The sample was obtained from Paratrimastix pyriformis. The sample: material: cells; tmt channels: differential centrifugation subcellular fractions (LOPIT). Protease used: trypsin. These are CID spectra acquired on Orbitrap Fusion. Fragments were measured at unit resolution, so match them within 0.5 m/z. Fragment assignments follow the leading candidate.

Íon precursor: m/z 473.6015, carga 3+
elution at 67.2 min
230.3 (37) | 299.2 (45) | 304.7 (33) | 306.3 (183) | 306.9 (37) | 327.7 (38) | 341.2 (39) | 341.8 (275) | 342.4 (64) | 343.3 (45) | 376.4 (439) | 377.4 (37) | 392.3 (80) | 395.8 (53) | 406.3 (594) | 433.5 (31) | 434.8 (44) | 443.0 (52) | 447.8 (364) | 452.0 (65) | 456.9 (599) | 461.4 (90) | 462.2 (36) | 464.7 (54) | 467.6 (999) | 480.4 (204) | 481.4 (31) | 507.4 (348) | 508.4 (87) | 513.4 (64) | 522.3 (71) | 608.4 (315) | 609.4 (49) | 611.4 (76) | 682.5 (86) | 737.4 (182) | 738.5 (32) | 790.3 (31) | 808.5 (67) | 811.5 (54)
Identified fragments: 376.4 (y1 +K(tmt)); 507.4 (y2 +M); 608.4 (y3 +T); 304.7 (y3++); 737.4 (y4 +E); 808.5 (y5 +A); 480.4 (b2 +(tmt)-LH); 611.4 (b3 +M); 306.3 (b3++); 682.5 (b4 +A); 341.8 (b4++); 811.5 (b5 +E); 406.3 (b5++); 456.9 (b6++ +T); 522.3 (b7++ +M); 461.4 (y6-H2O++); 447.8 (b6-H2O++); 467.6 (p-H2O+++); 377.4 (y1 M+1); 481.4 (b2 M+1); 508.4 (y2 M+1); 609.4 (y3 M+1); 738.5 (y4 M+1)
Candidate sequences:
#1 (tmt)-LHMAETMK(tmt): 99%
PTMs: a TMT 6/10/11-plex tag on the N-terminus and a TMT 6/10/11-plex tag on K8 | Molecular formula: C56[13C]8H109N13[15N]2O16S2 | Matched intensity: 86% | Cleavages seen: 6 of 7 | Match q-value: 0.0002 | Organism: Paratrimastix pyriformis | Stretches of unproven order: L1-H2